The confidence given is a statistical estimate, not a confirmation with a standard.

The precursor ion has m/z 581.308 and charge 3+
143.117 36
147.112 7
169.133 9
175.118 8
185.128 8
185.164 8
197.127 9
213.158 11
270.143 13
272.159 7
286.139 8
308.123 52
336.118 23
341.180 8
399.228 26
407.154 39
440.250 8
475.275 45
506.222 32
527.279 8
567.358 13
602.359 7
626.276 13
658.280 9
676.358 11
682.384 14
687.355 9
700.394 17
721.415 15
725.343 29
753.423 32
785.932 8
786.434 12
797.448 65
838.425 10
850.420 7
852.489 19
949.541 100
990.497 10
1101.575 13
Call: (cam)-DYAVSTVPVADGLHLK
Estimated probability: 70%
Neutral mass: 1740.902 Da
Fragment assignments:
| m/z | ion |
|---|---|
| 147.112 | y1 |
| 567.358 | y5 |
| 682.384 | y6 |
| 753.423 | y7 |
| 852.489 | y8 |
| 949.541 | y9 |
| 475.275 | y9^2+ |
| 336.118 | b2 |
| 407.154 | b3 |
| 506.222 | b4 |
| 308.123 | a2 |
| 169.133 | int(VP-CO) |
| 197.127 | int(VP) |
| 286.139 | int(VAD) |

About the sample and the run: Sample organism: Homo sapiens. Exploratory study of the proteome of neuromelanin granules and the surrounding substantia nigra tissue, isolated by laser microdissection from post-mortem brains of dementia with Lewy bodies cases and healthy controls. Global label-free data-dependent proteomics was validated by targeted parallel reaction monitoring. Proteolytic enzyme: trypsin. Data were collected with HCD fragmentation on Orbitrap Fusion Lumos.